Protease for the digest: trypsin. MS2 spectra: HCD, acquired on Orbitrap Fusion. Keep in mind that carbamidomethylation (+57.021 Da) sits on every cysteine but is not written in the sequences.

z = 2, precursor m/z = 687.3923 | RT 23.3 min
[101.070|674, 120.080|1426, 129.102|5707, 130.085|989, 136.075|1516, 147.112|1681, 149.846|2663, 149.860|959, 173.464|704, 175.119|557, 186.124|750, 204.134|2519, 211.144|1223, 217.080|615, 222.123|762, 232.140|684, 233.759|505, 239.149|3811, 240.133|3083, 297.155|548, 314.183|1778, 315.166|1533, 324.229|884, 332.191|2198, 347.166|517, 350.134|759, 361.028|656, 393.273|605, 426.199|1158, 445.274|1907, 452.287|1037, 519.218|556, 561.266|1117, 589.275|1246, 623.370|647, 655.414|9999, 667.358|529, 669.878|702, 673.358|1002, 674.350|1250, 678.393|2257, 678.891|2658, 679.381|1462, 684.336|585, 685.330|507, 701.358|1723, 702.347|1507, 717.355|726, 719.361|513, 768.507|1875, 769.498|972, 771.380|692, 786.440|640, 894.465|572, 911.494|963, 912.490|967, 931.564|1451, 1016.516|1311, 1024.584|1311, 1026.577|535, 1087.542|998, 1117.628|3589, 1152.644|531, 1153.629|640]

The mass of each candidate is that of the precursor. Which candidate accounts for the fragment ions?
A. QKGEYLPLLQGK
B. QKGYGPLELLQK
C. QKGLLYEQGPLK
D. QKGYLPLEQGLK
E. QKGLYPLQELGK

A, which is QKGEYLPLLQGK.

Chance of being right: 99%
Peak labels: 655.414 (y6), 129.102 (y1-H2O), 239.149 (b2-H2O), 1117.628 (y10), 240.133 (b2-NH3), 678.891 (parent-NH3++), 204.134 (y2), 678.393 (parent-H2O++), 332.191 (y3), 445.274 (y4), 768.507 (y7), 314.183 (b3), 701.358 (b6-H2O), 147.112 (y1), 315.166 (y3-NH3), 136.075 (imm Y), 702.347 (b6-NH3), 931.564 (y8), 1024.584 (b9-H2O), 211.144 (internal LP), 426.199 (b4-NH3), 452.287 (internal PLLQ), 130.085 (y1-NH3), 912.490 (b8-NH3), 911.494 (b8-H2O), 324.229 (internal LPL), 350.134 (internal GEY), 186.124 (y2-H2O), 101.070 (a1), 623.370 (y11++), 1153.629 (b10-NH3), 297.155 (b3-NH3), 1152.644 (b10-H2O), 719.361 (b6)